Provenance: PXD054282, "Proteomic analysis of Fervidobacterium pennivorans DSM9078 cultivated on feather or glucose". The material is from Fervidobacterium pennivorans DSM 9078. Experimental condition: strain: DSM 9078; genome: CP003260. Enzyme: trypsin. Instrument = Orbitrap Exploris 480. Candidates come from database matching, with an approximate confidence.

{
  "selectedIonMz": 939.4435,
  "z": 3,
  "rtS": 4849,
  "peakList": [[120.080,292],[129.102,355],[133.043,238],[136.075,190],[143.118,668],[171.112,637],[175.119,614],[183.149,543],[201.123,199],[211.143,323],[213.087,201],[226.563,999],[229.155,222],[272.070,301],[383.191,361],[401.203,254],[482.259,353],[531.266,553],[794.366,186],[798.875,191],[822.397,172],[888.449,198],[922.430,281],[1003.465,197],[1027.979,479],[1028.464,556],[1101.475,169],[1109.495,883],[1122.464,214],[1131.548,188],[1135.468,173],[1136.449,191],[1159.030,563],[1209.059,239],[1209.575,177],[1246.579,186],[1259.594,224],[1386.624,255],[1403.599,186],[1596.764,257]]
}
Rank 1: GIETVVYSNC(cam)VNSFDKDMHNFALR
Probability correct: 0.90
Molecular formula: C122H186N34O39S2 | Mass error: +1.0 ppm | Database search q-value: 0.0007 | From protein: Nicotinamidase-like amidase (Ferpe_0913, H9UBY1) | Position in protein: 140-163 | Species: Fervidobacterium pennivorans | Neutral mass: 2815.309 Da
Assigned peaks: 1109.495 y18^2, 143.118 a2, 171.112 b2, 175.119 y1, 1159.030 y19^2, 383.191 b4-H2O, 482.259 b5-H2O, 120.080 imm. F, 401.203 b4, 133.043 imm. C(cam), 201.123 int(TV), 888.449 y7, 1003.465 y8, 136.075 imm. Y, 1246.579 y10